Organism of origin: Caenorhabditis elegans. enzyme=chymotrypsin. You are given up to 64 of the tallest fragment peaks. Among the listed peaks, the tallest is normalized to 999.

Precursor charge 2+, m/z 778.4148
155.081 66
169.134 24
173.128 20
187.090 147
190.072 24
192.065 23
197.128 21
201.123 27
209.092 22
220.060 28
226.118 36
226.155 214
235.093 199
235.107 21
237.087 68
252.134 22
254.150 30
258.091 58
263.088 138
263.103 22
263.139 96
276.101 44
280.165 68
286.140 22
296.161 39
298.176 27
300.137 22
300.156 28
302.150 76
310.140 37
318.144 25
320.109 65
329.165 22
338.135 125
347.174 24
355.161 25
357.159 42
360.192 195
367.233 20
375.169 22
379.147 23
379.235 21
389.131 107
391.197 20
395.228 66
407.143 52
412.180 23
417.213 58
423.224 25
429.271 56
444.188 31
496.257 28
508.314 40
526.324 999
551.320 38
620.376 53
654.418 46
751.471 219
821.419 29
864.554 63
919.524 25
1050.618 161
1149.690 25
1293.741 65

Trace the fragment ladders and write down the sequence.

From precursor m/z 778.4148 and charge 2+, the neutral mass comes to 1554.815 Da.

Reading from the C-terminal end, the y series starts at water plus a proton (19.018):
y 429.271: +410.253 = a gap that this step does not resolve
y 526.324: +97.053 = P
y 654.418: +128.094 = K
y 751.471: +97.053 = P
y 864.554: +113.083 = L/I
y 1050.618: +186.064 = a mass that would fit W, or A + D, or E + G
y 1149.690: +99.072 = V
y 1293.741: +144.051 = a mass that would fit G + S
From the last y ion up to MH+: 262.08 = a mass that would fit D + F, or D + M(+15.99), or M + M

b ladder, starting at 1.007 for a proton, read from the N-terminus:
b2 263.088: +262.081 = a mass that would fit D + F, or D + M(+15.99), or M + M
b3 320.109: +57.021 = G
b4 407.143: +87.034 = S

Together the steps give {262.081}GSV{186.064}LPKP{410.253}, with each open stretch written as its mass. Read L as L or I.

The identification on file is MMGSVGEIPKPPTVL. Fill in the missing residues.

The gap of 262.081 is MM, calculated 262.081.
The gap of 186.064 is GE, calculated 186.064.
The gap of 410.253 is PTVL, calculated 410.253.
Its calculated mass is 1554.815 Da, and the precursor gives 1554.815.

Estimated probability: 99%
Assigned peaks: 173.128 = int TV-CO; 201.123 = int TV; 226.155 = int PK; 235.093 = a_2; 258.091 = int MGS-H2O; 263.088 = b_2; 276.101 = int MGS; 280.165 = int PTV-H2O; 286.140 = int VGE; 296.161 = int PPT; 298.176 = int PTV; 300.156 = int GEI; 320.109 = b_3; 367.233 = y_7-H2O^2+; 375.169 = int MGSV; 379.147 = a_4; 389.131 = b_4-H2O; 395.228 = int PPTV; 407.143 = b_4; 429.271 = y_4; 508.314 = y_5-H2O; 526.324 = y_5; 620.376 = int PKPPTV; 654.418 = y_6; 751.471 = y_7; 864.554 = y_8; 1050.618 = y_10; 1149.690 = y_11; 1293.741 = y_13